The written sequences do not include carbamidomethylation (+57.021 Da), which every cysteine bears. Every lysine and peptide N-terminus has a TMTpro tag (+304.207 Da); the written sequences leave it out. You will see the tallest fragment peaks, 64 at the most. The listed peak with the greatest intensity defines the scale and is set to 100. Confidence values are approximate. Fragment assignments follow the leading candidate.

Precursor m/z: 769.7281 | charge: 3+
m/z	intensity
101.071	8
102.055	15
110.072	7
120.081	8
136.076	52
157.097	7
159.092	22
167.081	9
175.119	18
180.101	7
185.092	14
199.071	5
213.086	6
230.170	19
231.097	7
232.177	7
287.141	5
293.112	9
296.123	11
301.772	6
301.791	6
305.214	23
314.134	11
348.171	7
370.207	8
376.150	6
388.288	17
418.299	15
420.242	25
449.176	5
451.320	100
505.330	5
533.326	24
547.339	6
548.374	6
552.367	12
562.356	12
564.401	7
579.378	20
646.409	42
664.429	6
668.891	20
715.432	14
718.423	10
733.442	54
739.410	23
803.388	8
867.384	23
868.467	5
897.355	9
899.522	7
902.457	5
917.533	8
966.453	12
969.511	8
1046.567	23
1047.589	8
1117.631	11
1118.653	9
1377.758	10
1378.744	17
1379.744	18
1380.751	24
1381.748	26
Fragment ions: {"451.320": "y1", "579.378": "y2", "739.410": "y3", "370.207": "y3^2+", "420.242": "b1", "533.326": "b2", "646.409": "b3", "733.442": "b4", "917.533": "b6", "1046.567": "b7", "562.356": "y2-17", "715.432": "b4-18", "899.522": "b6-18", "505.330": "a2", "157.097": "int SP-28", "167.081": "int SP-18", "185.092": "int SP", "213.086": "int ET-18", "231.097": "int ET", "293.112": "int EY", "296.123": "int PSE-18", "314.134": "int PSE", "101.071": "Imm-Q", "102.055": "Imm-E", "136.076": "Imm-Y", "305.214": "cleaved tag"}
Plausible peptides:
1. DLISPSEYETECQK | high
Modified residues: only the fixed ones | Error: +1.2 ppm | Precursor neutral mass: 2306.162 Da

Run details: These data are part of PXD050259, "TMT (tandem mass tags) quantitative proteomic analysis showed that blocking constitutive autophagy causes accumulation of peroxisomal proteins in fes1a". Biological source: Arabidopsis thaliana. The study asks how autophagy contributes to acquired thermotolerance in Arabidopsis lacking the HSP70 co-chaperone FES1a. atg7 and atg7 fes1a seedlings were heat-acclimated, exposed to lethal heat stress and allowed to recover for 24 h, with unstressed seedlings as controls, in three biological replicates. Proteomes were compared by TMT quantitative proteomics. The digestion used trypsin. Setup: Q Exactive HF, HCD.